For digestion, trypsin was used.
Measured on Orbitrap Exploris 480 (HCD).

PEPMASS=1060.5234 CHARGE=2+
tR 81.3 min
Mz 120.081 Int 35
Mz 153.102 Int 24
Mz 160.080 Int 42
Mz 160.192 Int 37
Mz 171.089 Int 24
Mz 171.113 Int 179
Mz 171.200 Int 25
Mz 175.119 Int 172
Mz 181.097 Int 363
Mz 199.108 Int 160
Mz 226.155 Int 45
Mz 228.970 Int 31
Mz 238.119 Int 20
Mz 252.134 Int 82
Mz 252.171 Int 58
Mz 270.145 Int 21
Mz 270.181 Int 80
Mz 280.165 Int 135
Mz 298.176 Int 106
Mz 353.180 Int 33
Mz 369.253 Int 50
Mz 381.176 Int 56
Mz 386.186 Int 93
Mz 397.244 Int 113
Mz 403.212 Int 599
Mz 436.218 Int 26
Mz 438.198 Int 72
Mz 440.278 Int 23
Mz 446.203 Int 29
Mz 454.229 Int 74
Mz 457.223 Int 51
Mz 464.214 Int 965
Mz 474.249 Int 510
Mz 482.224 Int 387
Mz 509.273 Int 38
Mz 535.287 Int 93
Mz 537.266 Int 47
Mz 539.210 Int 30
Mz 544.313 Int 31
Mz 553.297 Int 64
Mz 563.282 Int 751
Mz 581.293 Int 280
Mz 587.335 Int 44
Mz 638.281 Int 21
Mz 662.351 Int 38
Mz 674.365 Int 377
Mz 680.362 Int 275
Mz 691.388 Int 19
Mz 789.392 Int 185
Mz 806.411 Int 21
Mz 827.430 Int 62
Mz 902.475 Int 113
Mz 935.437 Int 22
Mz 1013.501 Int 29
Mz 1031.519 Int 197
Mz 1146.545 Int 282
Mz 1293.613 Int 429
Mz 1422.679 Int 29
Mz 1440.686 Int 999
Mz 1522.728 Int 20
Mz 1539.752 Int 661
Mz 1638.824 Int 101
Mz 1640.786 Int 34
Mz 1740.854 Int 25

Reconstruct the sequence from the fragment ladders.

The precursor ion at m/z 1060.5234 carries charge 2+, so its neutral mass is 2119.032 Da.

Beginning at water plus a proton (19.018), read the y ions from the C-terminus:
y1 175.119: +156.101 = R
y3 403.212: +228.093 = a gap consistent with D + L/I, or E + V, or M + P, or N + N
y4 474.249: +71.037 = A
y5 587.335: +113.086 = L/I
y6 674.365: +87.030 = S
y7 789.392: +115.027 = D
y8 902.475: +113.083 = L/I
y9 1031.519: +129.044 = E
y10 1146.545: +115.026 = D
y11 1293.613: +147.068 = F
y12 1440.686: +147.073 = F
y13 1539.752: +99.066 = V
y14 1638.824: +99.072 = V
Gap from the last y ion to MH+: 481.22 = a gap (residues unknown)

b-ion ladder, read starting at the N-terminus, from a single proton (1.007):
b 381.176: +380.169 = a gap (residues unknown)
b 482.224: +101.048 = T
b 581.293: +99.069 = V
b 680.362: +99.069 = V
b 827.430: +147.068 = F

That gives [380.169]TVVFFDELDSLA[228.093]R; these steps do not settle the rest. Mass does not tell L from I, so L stands for either.

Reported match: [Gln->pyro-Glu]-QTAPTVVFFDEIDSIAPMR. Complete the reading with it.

380.169 = [Gln->pyro-Glu]-QTAP (calculated 380.170)
228.093 = PM (calculated 228.093)
The whole peptide comes to 2119.030 Da, against 2119.032 measured.

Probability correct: 0.99
Peak assignments:
175.119	y(1)
403.212	y(3)
474.249	y(4)
587.335	y(5)
674.365	y(6)
789.392	y(7)
902.475	y(8)
1031.519	y(9)
1146.545	y(10)
1293.613	y(11)
1440.686	y(12)
1539.752	y(13)
1638.824	y(14)
381.176	b(4)
482.224	b(5)
581.293	b(6)
680.362	b(7)
827.430	b(8)
386.186	y(3)-NH3
457.223	y(4)-NH3
1013.501	y(9)-H2O
1422.679	y(12)-H2O
1522.728	y(13)-NH3
464.214	b(5)-H2O
563.282	b(6)-H2O
662.351	b(7)-H2O
353.180	a(4)
454.229	a(5)
553.297	a(6)
171.113	int. PT-CO
181.097	int. PT-H2O
199.108	int. PT
252.134	int. TAP-H2O
270.145	int. TAP
280.165	int. PTV-H2O
298.176	int. PTV
397.244	int. PTVV
539.210	int. FFDE
544.313	int. PTVVF
120.081	imm(F)